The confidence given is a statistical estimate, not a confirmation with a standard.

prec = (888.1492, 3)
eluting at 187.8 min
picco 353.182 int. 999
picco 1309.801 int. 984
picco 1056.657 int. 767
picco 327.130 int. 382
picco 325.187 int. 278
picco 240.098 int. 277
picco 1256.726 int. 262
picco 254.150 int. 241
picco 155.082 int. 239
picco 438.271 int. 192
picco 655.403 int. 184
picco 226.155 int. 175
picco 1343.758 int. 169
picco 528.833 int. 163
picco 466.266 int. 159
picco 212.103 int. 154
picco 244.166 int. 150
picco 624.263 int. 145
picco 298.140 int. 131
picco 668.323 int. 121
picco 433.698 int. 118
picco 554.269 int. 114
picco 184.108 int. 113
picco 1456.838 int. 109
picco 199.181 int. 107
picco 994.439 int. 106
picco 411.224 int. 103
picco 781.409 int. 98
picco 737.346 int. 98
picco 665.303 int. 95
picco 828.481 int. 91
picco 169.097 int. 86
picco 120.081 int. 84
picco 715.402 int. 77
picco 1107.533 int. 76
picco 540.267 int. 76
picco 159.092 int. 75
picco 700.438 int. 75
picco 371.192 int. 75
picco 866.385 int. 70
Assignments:
y2 +PK: 244.166
y7: 715.402
y8 +L: 828.481
y12: 1256.726
y13 +S: 1343.758
y14 +L: 1456.838
b2 +[Delta:H(2)C(2)]-NA: 212.103
b3 +D: 327.130
b6 +PAE: 624.263
b7 +L: 737.346
b8 +E: 866.385
b9 +Q: 994.439
b10 +I: 1107.533
y2-H2O: 226.155
a2: 184.108
int. PAE: 298.140
int. LEQ-H2O: 353.182
int. LEQ: 371.192
int. PAEL: 411.224
int. PAELE: 540.267
int. PAELEQ: 668.323
immonium F: 120.081
Best match: [Delta:H(2)C(2)]-NADPAELEQIVLSPAFILAAESLPK, 0.85
Precursor mass error: -0.3 ppm | Source protein: Collagen alpha-3(VI) chain (COL6A3, P12111) | Protein's organism: Homo sapiens | Observed mass: 2661.426 Da

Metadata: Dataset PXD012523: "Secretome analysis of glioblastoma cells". The sample material stems from Homo sapiens. The study asks which proteins glioblastoma cells secrete under hypoxia in a PERK-dependent way. Conditioned serum-free media from LN308 cells were collected after 72 h under hypoxia or normoxia, with or without the PERK inhibitor GSK2606414, and analysed by label-free shotgun proteomics. Conditions of this sample: strain: LN308 glioblastoma cell line; material: conditioned medium (secretome); medium: serum-free DMEM; extract: ethanol-precipitated proteins, tryptic digest. Peptides were generated by digestion with trypsin. MS instrument: Q Exactive | fragmentation: HCD.